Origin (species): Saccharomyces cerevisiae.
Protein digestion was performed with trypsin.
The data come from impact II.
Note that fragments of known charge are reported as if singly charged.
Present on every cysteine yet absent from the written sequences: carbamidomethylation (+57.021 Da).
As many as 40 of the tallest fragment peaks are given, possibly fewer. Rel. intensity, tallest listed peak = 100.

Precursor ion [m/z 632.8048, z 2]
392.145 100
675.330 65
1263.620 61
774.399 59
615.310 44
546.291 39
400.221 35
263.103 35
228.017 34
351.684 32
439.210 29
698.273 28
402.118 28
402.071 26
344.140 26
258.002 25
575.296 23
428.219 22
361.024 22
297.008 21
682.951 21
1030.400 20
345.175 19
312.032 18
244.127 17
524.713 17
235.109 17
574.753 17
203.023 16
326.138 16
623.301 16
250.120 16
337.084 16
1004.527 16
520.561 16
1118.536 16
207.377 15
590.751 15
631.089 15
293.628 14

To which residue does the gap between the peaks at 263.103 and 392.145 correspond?
Gap: 129.042 | Match: glutamate (E) | Residue mass: 129.043

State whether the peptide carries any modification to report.
No reportable modification.

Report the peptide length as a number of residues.
It has 11 residues.

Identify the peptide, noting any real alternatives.
FDEVVEQDGVK 0.99

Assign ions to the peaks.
[(235.109, "a2"), (263.103, "b2"), (392.145, "b3"), (400.221, "y4-H2O"), (546.291, "y5"), (675.330, "y6"), (774.399, "y7")]

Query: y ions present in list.
y5, y6 and y7.

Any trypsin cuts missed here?
Zero.

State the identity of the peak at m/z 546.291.
What appears at m/z 546.291 is y5, namely the last 5 residues (QDGVK), charge 1+.